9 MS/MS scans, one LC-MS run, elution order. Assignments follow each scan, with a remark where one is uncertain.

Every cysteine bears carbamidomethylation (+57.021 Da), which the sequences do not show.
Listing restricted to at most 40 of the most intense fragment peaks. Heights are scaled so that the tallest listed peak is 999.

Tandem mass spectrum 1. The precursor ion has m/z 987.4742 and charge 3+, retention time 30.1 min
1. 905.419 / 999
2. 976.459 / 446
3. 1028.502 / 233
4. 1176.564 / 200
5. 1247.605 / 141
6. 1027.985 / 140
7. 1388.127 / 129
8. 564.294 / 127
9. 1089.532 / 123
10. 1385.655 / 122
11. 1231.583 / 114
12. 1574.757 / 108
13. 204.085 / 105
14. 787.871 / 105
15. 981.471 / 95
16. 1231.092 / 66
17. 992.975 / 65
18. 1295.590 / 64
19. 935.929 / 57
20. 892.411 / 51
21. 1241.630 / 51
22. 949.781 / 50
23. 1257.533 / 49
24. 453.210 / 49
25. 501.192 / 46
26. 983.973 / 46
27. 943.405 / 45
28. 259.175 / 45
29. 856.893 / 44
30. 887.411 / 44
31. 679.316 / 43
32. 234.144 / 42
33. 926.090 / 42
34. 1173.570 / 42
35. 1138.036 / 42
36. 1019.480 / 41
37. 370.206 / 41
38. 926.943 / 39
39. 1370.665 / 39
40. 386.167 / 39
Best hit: IAGQEDAEEGKEKPTEASLAPEDTTQSK picked at isotope +1, probability 0.99
Neutral mass: 2959.401 Da (M+1 peak); Stretches of unproven order: I1-A2, G3-Q4, G10-E12, P14-E16, P21-E22, T24-Q26, S27-K28
Peaks accounted for:
234.144	y2
370.206	b4
453.210	y8 2+
564.294	y5
679.316	y6
787.871	y15 2+
856.893	b16 2+
887.411	y8-H2O
892.411	b17 2+
905.419	y8
926.943	b18-H2O 2+
935.929	b18 2+
943.405	b9
976.459	y9
981.471	p-NH3 3+
983.973	b19-NH3 2+
1019.480	b20-NH3 2+
1027.985	b20 2+
1089.532	y10
1138.036	y21 2+
1173.570	y22 2+
1176.564	y11
1231.092	y23 2+
1247.605	y12
1257.533	b12
1295.590	y24 2+
1385.655	b13
1388.127	y26 2+
1574.757	y15

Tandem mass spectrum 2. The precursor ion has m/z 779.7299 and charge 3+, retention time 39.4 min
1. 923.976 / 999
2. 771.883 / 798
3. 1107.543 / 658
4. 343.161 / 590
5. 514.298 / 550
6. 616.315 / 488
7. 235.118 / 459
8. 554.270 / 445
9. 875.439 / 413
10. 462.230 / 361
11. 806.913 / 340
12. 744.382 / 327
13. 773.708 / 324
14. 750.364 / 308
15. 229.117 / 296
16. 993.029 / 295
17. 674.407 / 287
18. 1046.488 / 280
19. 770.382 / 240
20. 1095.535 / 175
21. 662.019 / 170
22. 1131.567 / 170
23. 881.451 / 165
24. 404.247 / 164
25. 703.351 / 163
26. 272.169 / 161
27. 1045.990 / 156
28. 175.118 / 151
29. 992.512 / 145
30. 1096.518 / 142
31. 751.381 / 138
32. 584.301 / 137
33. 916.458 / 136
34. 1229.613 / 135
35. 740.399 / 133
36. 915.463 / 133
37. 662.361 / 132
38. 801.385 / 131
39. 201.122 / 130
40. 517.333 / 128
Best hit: LDNFPHITYKPEHTEPGNVK picked at isotope +1, probability 0.99
Neutral mass: 2336.168 Da (M+1 peak); Stretches of unproven order: L1-D2, T8-K10, P11-E12, T14-E15, P16-N18
Peaks accounted for:
201.122	a2
229.117	b2
235.118	internal-PH
343.161	b3
514.298	y5
554.270	y10 2+
703.351	y18 3+
740.399	internal-PHITYK
744.382	y7
750.364	y13 2+
773.708	p-NH3 3+
806.913	y14 2+
875.439	y15 2+
881.451	y8
915.463	y16-NH3 2+
923.976	y16 2+
1045.990	b18 2+
1046.488	b18 2+ iso1
1095.535	b19 2+
1107.543	y10
1229.613	b10

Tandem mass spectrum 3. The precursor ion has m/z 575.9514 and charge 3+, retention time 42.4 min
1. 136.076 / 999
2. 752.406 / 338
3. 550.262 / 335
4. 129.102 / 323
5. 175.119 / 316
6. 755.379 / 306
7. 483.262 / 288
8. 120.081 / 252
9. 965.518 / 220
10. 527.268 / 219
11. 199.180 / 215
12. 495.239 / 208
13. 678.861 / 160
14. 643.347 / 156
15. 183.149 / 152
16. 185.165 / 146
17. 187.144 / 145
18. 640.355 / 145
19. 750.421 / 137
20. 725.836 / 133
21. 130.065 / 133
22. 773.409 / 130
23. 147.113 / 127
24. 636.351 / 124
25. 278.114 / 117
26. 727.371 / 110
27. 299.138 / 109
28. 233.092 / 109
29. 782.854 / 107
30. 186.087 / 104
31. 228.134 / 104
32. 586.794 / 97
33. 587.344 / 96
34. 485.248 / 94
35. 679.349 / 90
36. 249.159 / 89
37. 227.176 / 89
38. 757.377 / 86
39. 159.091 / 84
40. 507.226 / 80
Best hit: IVM(+15.99)VCKEDALPYDR picked at isotope +1, probability 0.30
Neutral mass: 1724.832 Da (M+1 peak)
Peaks accounted for:
136.076	immonium Y
175.119	y1
185.165	a2
550.262	y4

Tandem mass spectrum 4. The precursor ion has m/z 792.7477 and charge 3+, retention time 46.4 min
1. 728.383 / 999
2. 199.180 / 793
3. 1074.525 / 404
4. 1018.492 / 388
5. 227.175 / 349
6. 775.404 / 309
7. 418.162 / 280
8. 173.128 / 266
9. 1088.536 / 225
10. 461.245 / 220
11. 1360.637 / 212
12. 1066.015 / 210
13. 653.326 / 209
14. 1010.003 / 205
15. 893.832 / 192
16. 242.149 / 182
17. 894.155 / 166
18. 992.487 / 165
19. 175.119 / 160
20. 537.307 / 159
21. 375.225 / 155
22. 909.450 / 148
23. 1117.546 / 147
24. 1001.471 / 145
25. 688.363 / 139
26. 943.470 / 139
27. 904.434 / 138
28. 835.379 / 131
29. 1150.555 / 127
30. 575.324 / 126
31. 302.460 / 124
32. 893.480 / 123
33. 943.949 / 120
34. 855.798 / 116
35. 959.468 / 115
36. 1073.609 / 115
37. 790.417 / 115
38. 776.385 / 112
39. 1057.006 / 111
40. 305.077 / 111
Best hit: LIETTTNLKNEVNESNIQSAR picked at isotope +2, probability 0.99
Neutral mass: 2375.221 Da (M+2 peak); Stretches of unproven order: T5-K9, N10-E11, N16-I17, Q18-A20
Peaks accounted for:
175.119	y1
199.180	a2
227.175	b2
242.149	internal-IQ
461.245	y4
688.363	y6
775.404	y7
904.434	y8
959.468	y17 2+
1001.471	y9-NH3
1010.003	y18 2+
1018.492	y9
1066.015	y19-NH3 2+
1074.525	y19 2+
1117.546	y10
1360.637	y12

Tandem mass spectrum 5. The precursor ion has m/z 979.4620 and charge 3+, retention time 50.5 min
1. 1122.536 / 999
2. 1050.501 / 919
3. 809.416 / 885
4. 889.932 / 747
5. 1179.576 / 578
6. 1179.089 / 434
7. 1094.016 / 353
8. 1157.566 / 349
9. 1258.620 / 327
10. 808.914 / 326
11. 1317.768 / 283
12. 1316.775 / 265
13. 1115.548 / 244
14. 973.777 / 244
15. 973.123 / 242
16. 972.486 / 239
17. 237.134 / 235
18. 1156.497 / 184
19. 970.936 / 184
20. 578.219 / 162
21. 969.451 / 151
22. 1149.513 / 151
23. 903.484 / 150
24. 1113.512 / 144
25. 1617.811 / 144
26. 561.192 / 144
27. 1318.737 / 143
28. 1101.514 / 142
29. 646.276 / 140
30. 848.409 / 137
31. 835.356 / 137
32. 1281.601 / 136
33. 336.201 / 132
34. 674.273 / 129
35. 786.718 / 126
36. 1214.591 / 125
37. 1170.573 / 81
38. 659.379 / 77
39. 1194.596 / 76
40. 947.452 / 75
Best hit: GGYDNALGSPSHPGMMGGPMPVRGPGQGPR picked at isotope +2, probability 0.60
Neutral mass: 2935.364 Da (M+2 peak)
Peaks accounted for:
561.192	b6-NH3
578.219	b6
674.273	b7-NH3
835.356	b9
889.932	y18 2+
1050.501	y21 2+
1094.016	y22 2+
1122.536	y23 2+
1156.497	b12
1214.591	y25 2+

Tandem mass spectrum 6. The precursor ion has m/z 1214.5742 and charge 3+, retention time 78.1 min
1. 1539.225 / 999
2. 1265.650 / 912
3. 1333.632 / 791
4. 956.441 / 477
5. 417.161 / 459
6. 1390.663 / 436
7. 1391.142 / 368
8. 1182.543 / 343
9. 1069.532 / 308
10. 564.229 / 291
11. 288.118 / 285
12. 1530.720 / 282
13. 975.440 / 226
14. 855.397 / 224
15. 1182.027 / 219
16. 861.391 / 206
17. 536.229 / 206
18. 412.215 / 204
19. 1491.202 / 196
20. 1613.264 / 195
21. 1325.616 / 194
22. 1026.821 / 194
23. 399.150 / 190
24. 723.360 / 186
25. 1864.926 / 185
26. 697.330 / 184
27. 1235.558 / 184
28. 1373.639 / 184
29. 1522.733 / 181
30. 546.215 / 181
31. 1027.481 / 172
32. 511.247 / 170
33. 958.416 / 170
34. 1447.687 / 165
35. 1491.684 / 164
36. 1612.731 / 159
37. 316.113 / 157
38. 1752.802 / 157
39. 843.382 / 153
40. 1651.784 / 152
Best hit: TGEEFPSLNPVDNDASSKTEEQPVITSAWYSNK picked at isotope +1, probability 0.85
Neutral mass: 3640.701 Da (M+1 peak); Stretches of unproven order: T1-E3, P6-L8, P10-V11, D12-T19, E21-Q22, P23-V24, S27-A28, Y30-K33
Peaks accounted for:
288.118	b3
316.113	internal-GEE
399.150	b4-H2O
412.215	internal-PSLN
417.161	b4
511.247	y4
546.215	b5-H2O
564.229	b5
697.330	y5
843.382	b8-H2O
855.397	y7
861.391	b8
956.441	y8
958.416	b9-NH3
975.440	b9
1069.532	y9
1235.558	y22 2+
1265.650	y11
1333.632	y24 2+
1390.663	y25 2+
1522.733	y13
1530.720	y28-NH3 2+
1539.225	y28 2+
1651.784	y14

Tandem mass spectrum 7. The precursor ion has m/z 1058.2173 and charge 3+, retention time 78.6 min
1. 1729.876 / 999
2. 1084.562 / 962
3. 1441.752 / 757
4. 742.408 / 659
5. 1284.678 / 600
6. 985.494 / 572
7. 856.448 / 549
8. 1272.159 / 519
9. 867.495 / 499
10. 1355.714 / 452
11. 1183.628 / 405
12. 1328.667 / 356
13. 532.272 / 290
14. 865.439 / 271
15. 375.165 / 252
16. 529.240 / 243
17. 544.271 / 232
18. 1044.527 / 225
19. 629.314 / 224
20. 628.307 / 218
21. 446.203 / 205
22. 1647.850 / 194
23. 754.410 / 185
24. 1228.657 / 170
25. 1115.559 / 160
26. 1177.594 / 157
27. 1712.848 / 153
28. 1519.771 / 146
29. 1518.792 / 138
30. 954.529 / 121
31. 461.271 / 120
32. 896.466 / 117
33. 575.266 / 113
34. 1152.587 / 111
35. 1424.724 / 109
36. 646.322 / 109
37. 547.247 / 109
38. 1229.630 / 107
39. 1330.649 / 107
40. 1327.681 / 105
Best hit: NVSKDPIISSTDALPNYATVVENPIGDNVK picked at isotope +2, probability 0.99
Neutral mass: 3171.630 Da (M+2 peak); Stretches of unproven order: N1-D5, P6-I7, S10-D12, P15-N16, P24-I25, G26-K30
Peaks accounted for:
375.165	internal-PNY
446.203	internal-PNYA
532.272	y5
544.271	b5
547.247	internal-PNYAT
629.314	b12 2+
646.322	internal-PNYATV
742.408	y7
754.410	b7
856.448	y8
865.439	y16 2+
867.495	b8
954.529	b9
985.494	y9
1084.562	y10
1183.628	y11
1284.678	y12
1328.667	b13
1355.714	y13
1424.724	b14-NH3
1441.752	b14
1518.792	y14
1519.771	y29-H2O 2+
1712.848	y16-NH3
1729.876	y16

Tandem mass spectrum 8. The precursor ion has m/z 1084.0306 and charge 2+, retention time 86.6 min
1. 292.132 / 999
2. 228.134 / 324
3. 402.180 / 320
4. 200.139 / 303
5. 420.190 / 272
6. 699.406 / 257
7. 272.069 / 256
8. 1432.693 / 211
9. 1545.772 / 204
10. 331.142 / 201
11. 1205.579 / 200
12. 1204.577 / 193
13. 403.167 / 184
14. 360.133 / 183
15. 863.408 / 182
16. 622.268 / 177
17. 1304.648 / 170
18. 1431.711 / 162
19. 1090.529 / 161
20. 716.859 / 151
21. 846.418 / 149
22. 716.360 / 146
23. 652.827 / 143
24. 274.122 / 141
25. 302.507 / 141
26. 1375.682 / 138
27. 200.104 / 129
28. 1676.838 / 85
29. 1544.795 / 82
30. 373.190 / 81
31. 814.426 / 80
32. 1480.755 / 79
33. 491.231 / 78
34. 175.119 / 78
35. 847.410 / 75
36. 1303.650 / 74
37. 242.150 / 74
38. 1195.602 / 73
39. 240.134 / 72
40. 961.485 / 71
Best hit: NITEKIDFENVAGLMAQCL picked at isotope +1, probability 0.85; else NITEKIDFEN(+0.98)VAGLMAQCL, probability 0.10
A deamidated peptide is hard to tell from a heavier isotope of the unmodified one.
Neutral mass: 2166.047 Da (M+1 peak); Stretches of unproven order: N1-I2, T3-I6, A12-G13, C18-L19
Peaks accounted for (best match):
200.104	internal-AQ
200.139	a2
228.134	b2
242.150	internal-AGL
274.122	y2-H2O
292.132	y2
331.142	internal-MAQ
360.133	internal-AQC
373.190	internal-AGLM
402.180	y3-H2O
403.167	y3-NH3
420.190	y3
491.231	y4
622.268	y5
699.406	b6
716.360	b13 2+
716.859	b13 2+ iso1
814.426	b7
846.418	y15-NH3 2+
863.408	y8
961.485	b8
1090.529	b9
1204.577	b10
1205.579	y11
1303.650	b11
1304.648	b11 iso1
1431.711	b13
1544.795	b14

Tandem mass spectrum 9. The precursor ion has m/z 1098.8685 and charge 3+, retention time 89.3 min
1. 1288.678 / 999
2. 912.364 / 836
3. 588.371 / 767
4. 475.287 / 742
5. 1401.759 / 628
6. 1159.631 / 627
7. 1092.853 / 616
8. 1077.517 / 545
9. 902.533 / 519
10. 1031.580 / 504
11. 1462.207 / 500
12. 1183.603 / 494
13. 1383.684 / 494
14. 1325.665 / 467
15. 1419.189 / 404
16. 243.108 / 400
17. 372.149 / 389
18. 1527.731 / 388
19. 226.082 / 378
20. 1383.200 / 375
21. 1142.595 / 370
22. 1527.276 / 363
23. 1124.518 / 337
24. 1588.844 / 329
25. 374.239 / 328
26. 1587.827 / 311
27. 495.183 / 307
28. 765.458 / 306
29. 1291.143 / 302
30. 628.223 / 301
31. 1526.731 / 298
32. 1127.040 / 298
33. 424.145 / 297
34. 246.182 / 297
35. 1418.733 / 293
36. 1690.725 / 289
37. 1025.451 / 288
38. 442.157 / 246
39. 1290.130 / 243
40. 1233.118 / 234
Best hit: QNESADANVLVNVESDWLEQENSILTQVK with a sodium ion in place of a proton (+21.982 Da) (unlocalised), probability 0.90
Neutral mass: 3293.584 Da
Peaks accounted for:
226.082	b2-NH3
243.108	b2
246.182	y2
372.149	b3
374.239	y3
442.157	b4-NH3
475.287	y4
588.371	y5
628.223	b6-NH3
902.533	y8
912.364	b9-NH3
1025.451	b10-NH3
1031.580	y9
1077.517	y18 2+
1092.853	p-H2O 3+
1124.518	b11-NH3
1127.040	y19 2+
1142.595	y10-NH3
1159.631	y10
1183.603	y20 2+
1233.118	y21 2+
1288.678	y11
1290.130	y22 2+
1325.665	y23 2+
1383.200	y24 2+
1401.759	y12
1462.207	y26 2+
1526.731	y27 2+
1587.827	y13
1690.725	b16-NH3

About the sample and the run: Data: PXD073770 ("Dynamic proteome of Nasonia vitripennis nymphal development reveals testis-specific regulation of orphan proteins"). Source species: Nasonia vitripennis. The protein sample was treated with trypsin for digestion. Instrument: Q Exactive HF.